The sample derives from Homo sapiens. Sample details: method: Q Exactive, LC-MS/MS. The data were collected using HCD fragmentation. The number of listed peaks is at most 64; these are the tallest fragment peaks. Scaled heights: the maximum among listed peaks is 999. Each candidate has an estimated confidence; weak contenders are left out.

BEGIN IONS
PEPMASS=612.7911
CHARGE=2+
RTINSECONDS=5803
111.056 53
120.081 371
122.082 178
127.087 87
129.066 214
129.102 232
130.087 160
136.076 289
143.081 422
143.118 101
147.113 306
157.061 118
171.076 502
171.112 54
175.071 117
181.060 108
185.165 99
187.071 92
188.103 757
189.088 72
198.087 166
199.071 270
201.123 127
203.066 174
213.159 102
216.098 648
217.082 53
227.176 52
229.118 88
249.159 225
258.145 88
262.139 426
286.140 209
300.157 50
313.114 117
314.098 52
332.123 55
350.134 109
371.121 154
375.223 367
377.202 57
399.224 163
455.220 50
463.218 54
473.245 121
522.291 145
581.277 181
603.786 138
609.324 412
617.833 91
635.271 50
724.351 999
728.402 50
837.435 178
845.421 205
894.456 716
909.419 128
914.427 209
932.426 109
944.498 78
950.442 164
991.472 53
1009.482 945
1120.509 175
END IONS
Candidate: NTDGIDSFLDK - 99%
Modifications: none
Chemical formula: C52H81N13O21
Theoretical neutral mass: 1223.5670 Da
Order not fixed by the main ion series: N1-T2
Interpreted peaks:
* 147.113 = y1 +K
* 262.139 = y2 +D
* 375.223 = y3 +L
* 522.291 = y4 +F
* 609.324 = y5 +S
* 724.351 = y6 +D
* 837.435 = y7 +I
* 894.456 = y8 +G
* 1009.482 = y9 +D
* 216.098 = b2 +NT
* 129.102 = y1-H2O
* 130.087 = y1-NH3
* 991.472 = y9-H2O
* 198.087 = b2-H2O
* 199.071 = b2-NH3
* 313.114 = b3-H2O
* 314.098 = b3-NH3
* 371.121 = b4-NH3
* 188.103 = a2
* 603.786 = p-H2O^2+
* 143.118 = GI-CO internal
* 171.112 = GI internal
* 175.071 = DS-CO internal
* 189.088 = TD-CO internal
* 201.123 = ID-CO internal
* 203.066 = DS internal
* 217.082 = TD internal
* 229.118 = ID internal
* 286.140 = DGI internal
* 332.123 = DSF-H2O internal
* 350.134 = DSF internal
* 463.218 = IDSF internal
* 120.081 = immonium F